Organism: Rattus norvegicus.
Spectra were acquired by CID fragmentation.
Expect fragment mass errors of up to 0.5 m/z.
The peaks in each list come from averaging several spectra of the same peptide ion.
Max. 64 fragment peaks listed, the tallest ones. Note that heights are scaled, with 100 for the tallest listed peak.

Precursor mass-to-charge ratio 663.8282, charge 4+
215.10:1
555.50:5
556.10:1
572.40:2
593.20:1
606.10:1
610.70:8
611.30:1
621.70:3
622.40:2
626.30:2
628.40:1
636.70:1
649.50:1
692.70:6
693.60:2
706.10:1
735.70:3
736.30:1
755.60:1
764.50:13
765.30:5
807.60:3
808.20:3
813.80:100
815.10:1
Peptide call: DVFSEAQVLHNGLVMEMNHPTVGK (0.90)
Mods: none
Theoretical neutral mass: 2651.2836 Da
Explained intensity: 69%
Backbone bonds with an ion: 6 of 23
Protein's organism: Rattus norvegicus
Residues the ladder does not order: D1-V2, F3-S4, A6-L9, H10-L13, M15-K24
Fragment assignments: y15 3+ (555.50); y10 2+ (572.40); y11 2+ (621.70); y19 3+ (692.70); y20 3+ (735.70); y22 3+ (813.80)